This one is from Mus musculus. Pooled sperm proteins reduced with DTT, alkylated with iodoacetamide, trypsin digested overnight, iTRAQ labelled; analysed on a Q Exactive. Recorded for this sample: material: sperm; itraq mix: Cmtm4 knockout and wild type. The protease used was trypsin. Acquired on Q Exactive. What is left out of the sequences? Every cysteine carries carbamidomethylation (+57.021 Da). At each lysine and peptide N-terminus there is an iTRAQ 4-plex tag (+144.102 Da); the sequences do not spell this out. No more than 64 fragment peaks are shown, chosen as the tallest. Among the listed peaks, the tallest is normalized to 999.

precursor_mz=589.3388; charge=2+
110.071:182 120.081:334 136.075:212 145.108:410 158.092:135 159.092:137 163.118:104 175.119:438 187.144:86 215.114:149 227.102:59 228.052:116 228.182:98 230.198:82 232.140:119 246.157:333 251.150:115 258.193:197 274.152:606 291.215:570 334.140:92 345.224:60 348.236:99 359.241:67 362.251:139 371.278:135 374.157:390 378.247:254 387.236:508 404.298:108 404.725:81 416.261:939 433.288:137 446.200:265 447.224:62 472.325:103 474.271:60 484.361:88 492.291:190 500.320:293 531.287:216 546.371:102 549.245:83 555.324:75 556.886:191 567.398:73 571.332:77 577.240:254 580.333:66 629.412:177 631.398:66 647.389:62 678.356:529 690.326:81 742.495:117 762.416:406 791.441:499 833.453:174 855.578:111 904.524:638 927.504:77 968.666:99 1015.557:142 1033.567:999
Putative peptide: ELLFDAIGR, probability 99%
Modifications: only the fixed ones; Formula: C51[13C]3H88N13[15N]O15; Mass error: +0.5 ppm; Share of listed intensity explained: 52%; Source protein: DEP domain-containing protein 7 (Depdc7, Q91WS7); Organism: Mus musculus; Order taken from the database: none
Identified fragments: 416.261 -> y4, 904.524 -> y8, 274.152 -> b1, 678.356 -> y6, 387.236 -> b2, 791.441 -> y7, 175.119 -> y1, 145.108 -> cleaved tag, 762.416 -> b5, 120.081 -> F immonium, 246.157 -> a1, 500.320 -> b3, 531.287 -> y5, 833.453 -> b6, 215.114 -> y2-NH3, 158.092 -> y1-NH3, 232.140 -> y2, 472.325 -> a3, 334.140 -> int. FDA, 359.241 -> a2, 580.333 -> precursor-H2O²⁺, 647.389 -> b4, 447.224 -> int. LFDA, 345.224 -> y3